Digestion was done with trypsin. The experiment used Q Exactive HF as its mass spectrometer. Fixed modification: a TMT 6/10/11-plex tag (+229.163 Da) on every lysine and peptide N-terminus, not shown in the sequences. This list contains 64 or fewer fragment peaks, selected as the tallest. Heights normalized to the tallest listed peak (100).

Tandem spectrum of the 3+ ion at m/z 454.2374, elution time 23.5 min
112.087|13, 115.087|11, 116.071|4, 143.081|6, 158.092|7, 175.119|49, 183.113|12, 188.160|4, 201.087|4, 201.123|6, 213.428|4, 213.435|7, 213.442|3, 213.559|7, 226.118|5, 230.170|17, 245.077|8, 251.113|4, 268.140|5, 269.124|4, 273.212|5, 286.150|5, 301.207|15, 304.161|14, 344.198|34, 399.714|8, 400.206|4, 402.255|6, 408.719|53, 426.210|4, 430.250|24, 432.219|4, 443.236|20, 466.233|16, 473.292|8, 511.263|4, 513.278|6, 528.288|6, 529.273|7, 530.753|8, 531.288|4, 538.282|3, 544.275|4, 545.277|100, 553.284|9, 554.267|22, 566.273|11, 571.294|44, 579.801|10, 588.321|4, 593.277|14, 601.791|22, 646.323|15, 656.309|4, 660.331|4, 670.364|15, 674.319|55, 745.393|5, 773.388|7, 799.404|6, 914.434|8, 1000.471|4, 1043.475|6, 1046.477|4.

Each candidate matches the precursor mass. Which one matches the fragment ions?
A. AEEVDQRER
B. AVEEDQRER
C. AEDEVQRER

Select C (AEDEVQRER). How many b and y ions does each candidate match? 9 for A, 7 for B and 13 for C.

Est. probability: 0.99
Interpreted peaks:
* 112.087 = Imm-R-17
* 158.092 = y_1-17
* 175.119 = y_1
* 230.170 = intact tag
* 245.077 = ED internal
* 273.212 = a_1
* 286.150 = y_2-18
* 301.207 = b_1
* 304.161 = y_2
* 344.198 = y_5^2
* 399.714 = y_6-18^2
* 400.206 = y_6-17^2
* 402.255 = a_2
* 408.719 = y_6^2
* 430.250 = b_2
* 443.236 = y_3-17
* 466.233 = y_7^2
* 513.278 = EVQR internal
* 529.273 = b_7^2
* 530.753 = y_8^2
* 545.277 = b_3
* 571.294 = y_4-17
* 588.321 = y_4
* 646.323 = a_4
* 656.309 = b_4-18
* 670.364 = y_5-17
* 674.319 = b_4
* 745.393 = a_5
* 773.388 = b_5
* 799.404 = y_6-17
* 914.434 = y_7-17
* 1043.475 = y_8-17